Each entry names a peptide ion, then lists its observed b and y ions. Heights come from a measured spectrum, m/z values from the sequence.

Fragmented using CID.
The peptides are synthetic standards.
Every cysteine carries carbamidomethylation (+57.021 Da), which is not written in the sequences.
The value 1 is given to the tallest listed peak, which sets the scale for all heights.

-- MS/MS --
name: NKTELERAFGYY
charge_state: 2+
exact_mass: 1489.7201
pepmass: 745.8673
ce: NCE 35
243.145 : 0.09 b2+
344.193 : 0.05 b3+
345.145 : 0.07 y2+
358.185 : 0.01 b6++
402.166 : 0.04 y3+
436.235 : 0.02 b7++
453.211 : 0.01 y7++
471.754 : 0.02 b8++
473.235 : 0.05 b4+
509.753 : 0.01 y8++
545.288 : 0.15 b9++
549.234 : 0.07 y4+
573.799 : 0.11 b10++
586.320 : 0.05 b5+
620.271 : 0.02 y5+
655.330 : 1.00 b11++
688.846 : 0.15 y11++
715.362 : 0.08 b6+
776.373 : 0.18 y6+
871.463 : 0.09 b7+
905.415 : 0.16 y7+
942.500 : 0.14 b8+
1018.499 : 0.19 y8+
1089.569 : 0.21 b9+
1146.590 : 0.09 b10+
1147.542 : 0.28 y9+
1248.589 : 0.54 y10+
1309.654 : 0.02 b11+
1376.684 : 0.01 y11+

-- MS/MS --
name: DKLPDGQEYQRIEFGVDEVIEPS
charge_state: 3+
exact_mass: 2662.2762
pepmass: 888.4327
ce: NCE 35
285.150 : 0.01 b5++
313.661 : 0.01 b6++
332.145 : 0.01 y3+
357.213 : 0.01 b3+
442.211 : 0.01 b8++
445.229 : 0.01 y4+
454.266 : 0.01 b4+
544.298 : 0.01 y5+
569.293 : 0.01 b5+
626.314 : 0.02 b6+
665.823 : 0.01 b11++
673.340 : 0.02 y6+
722.365 : 0.02 b12++
745.380 : 0.01 y13++
754.373 : 0.01 b7+
786.886 : 0.02 b13++
788.367 : 0.01 y7+
809.410 : 0.01 y14++
860.420 : 0.14 b14++
890.941 : 0.01 y15++
938.465 : 0.03 b16++
944.457 : 0.01 y9+
955.463 : 0.01 y16++
995.979 : 0.01 b17++
1019.492 : 0.01 y17++
1048.003 : 0.01 y18++
1060.500 : 0.04 b18++
1091.526 : 0.01 y10+
1105.516 : 0.24 y19++
1110.034 : 0.14 b19++
1154.042 : 0.02 y20++
1166.576 : 0.24 b20++
1174.537 : 0.02 b10+
1210.584 : 0.01 y21++
1220.568 : 0.01 y11+
1231.098 : 1.00 b21++
1274.632 : 0.01 y22++
1279.624 : 0.01 b22++
1330.639 : 0.01 b11+
1333.652 : 0.01 y12+
1443.723 : 0.01 b12+
1489.753 : 0.01 y13+
1572.765 : 0.01 b13+
1719.834 : 0.01 b14+
1875.924 : 0.01 b16+

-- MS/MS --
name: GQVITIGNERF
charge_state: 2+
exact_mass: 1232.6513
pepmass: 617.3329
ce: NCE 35
186.087 : 0.14 b2+
285.156 : 0.36 b3+
322.187 : 0.09 y2+
368.193 : 0.01 y6++
398.240 : 0.21 b4+
418.717 : 0.01 y7++
451.230 : 0.09 y3+
475.259 : 0.22 y8++
499.287 : 0.19 b5+
524.793 : 0.13 y9++
534.793 : 0.35 b10++
565.273 : 0.24 y4+
612.372 : 0.01 b6+
622.294 : 0.34 y5+
669.393 : 0.08 b7+
735.378 : 0.43 y6+
783.436 : 0.03 b8+
836.426 : 1.00 y7+
912.479 : 0.04 b9+
949.510 : 0.57 y8+
1048.579 : 0.20 y9+
1068.580 : 0.02 b10+

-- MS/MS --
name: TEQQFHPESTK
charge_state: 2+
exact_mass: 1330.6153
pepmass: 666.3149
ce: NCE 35
231.098 : 0.04 b2+
248.160 : 0.02 y2+
281.148 : 0.01 y5++
335.193 : 0.10 y3+
349.677 : 0.01 y6++
359.156 : 0.04 b3+
386.175 : 0.01 b6++
423.211 : 0.01 y7++
434.701 : 0.01 b7++
464.235 : 0.04 y4+
487.215 : 0.06 b4+
487.241 : 0.06 y8++
499.222 : 0.01 b8++
542.738 : 0.72 b9++
551.270 : 0.23 y9++
561.288 : 1.00 y5+
593.262 : 0.02 b10++
615.791 : 0.11 y10++
634.283 : 0.18 b5+
698.347 : 0.35 y6+
771.342 : 0.63 b6+
845.415 : 0.34 y7+
868.395 : 0.02 b7+
973.474 : 0.19 y8+
997.437 : 0.15 b8+
1084.469 : 0.09 b9+
1101.532 : 0.10 y9+
1185.517 : 0.04 b10+

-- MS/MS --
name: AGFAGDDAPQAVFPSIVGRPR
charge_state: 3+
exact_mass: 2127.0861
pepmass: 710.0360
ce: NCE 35
243.151 : 0.01 y4++
272.172 : 0.02 y2+
276.134 : 0.17 b3+
347.171 : 0.15 b4+
349.227 : 0.01 y6++
392.743 : 0.01 y7++
404.193 : 0.05 b5+
428.273 : 0.01 y3+
441.269 : 0.08 y8++
485.294 : 0.01 y4+
514.804 : 0.24 y9++
519.220 : 0.12 b6+
564.338 : 0.05 y10++
584.363 : 0.02 y5+
599.856 : 0.05 y11++
634.247 : 0.14 b7+
663.886 : 0.06 y12++
697.447 : 0.04 y6+
705.284 : 0.01 b8+
747.931 : 0.87 y14++
784.479 : 0.03 y7+
802.337 : 0.03 b9+
862.958 : 1.00 y16++
881.532 : 0.09 y8+
928.968 : 0.06 b19++
930.395 : 0.01 b10+
977.495 : 0.01 b20++
1001.432 : 0.01 b11+
1028.600 : 0.05 y9+
1029.032 : 0.05 y20++
1100.501 : 0.03 b12+
1127.668 : 0.01 y10+
1198.705 : 0.02 y11+
1247.569 : 0.01 b13+
1326.764 : 0.01 y12+
1344.622 : 0.01 b14+
1423.817 : 0.01 y13+